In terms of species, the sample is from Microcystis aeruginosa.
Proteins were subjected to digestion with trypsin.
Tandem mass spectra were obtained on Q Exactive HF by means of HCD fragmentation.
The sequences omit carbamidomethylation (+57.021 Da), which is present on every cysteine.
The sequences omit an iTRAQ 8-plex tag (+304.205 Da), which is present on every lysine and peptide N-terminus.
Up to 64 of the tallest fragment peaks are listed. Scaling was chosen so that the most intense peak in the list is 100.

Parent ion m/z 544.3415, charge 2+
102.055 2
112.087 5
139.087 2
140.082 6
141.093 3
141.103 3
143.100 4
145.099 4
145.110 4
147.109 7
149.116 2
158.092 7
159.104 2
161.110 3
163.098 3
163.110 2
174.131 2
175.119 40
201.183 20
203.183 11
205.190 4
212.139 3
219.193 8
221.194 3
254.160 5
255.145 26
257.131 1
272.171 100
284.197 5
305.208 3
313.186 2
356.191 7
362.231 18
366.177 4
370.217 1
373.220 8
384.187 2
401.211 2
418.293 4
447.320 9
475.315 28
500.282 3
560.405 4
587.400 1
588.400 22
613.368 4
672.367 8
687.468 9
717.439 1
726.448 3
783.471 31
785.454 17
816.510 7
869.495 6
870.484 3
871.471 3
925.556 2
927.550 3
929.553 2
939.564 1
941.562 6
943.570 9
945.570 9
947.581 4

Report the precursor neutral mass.
1086.668 Da [(m/z − 1.00728) × 2].

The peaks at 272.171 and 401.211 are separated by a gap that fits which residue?
The step is 129.040; glutamate (E) has residue mass 129.043 and matches it.

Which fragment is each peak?
102.055 = imm(E), 112.087 = imm(R-NH3), 158.092 = y1-NH3, 175.119 = y1, 254.160 = y2-H2O, 255.145 = y2-NH3, 272.171 = y2, 362.231 = b1, 384.187 = y3-NH3, 401.211 = y3, 447.320 = a2, 475.315 = b2, 500.282 = y4, 560.405 = a3, 588.400 = b3, 613.368 = y5, 687.468 = b4, 726.448 = y6, 816.510 = b5

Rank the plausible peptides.
GLIVEPR, very strong, 99%

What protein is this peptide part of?
CP12 polypeptide (MAE_46050, B0JUH9), residues 35 to 41.

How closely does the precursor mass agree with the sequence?
The calculated value is m/z 544.3425, and the resulting error is -1.8 ppm.